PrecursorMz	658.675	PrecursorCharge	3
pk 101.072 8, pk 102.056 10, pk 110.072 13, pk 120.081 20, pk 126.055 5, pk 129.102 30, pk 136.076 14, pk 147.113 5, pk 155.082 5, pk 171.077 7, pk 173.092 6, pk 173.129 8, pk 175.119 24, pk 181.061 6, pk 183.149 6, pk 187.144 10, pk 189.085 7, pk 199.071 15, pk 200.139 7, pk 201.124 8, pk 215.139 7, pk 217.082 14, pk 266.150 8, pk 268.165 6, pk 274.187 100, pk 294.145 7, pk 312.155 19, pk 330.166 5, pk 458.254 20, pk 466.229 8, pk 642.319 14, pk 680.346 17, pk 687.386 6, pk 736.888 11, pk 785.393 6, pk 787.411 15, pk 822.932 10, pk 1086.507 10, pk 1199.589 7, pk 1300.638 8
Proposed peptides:
- ESLATLSELDLGAERDVR: almost certain, 99%
Elemental formula: C82H140N24O32 | Theoretical neutral mass: 1973.0065 Da | Share of listed intensity explained: 62% | Bonds covered: 8 of 17 | Protein's organism: Homo sapiens | Neutral mass: 1973.003 Da | Order not shown by the fragments: E1-S2, S7-D10, L11-D16
Fragment ions: {"y1": 175.12, "y2": 274.19, "y8++": 458.25, "y12++": 680.35, "y13++": 736.89, "y14++": 787.41, "y15++": 822.93, "b2": 217.08, "b3": 330.17, "y7-NH3": 785.39, "b2-H2O": 199.07, "b3-H2O": 312.16, "a1": 102.06, "a2": 189.09, "int. AT-H2O": 155.08, "int. AT": 173.09, "int. SL-CO": 173.13, "int. TL-CO": 187.14, "int. SL": 201.12, "int. TL": 215.14}

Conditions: The specimen is from Homo sapiens. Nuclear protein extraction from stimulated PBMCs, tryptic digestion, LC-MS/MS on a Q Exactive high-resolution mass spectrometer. The sample: material: peripheral blood mononuclear cells; treatment: inflammatory stimulation; extract: nuclear proteins; method: Q Exactive LC-MS/MS. Cleavage enzyme: trypsin. Fragmentation used: HCD.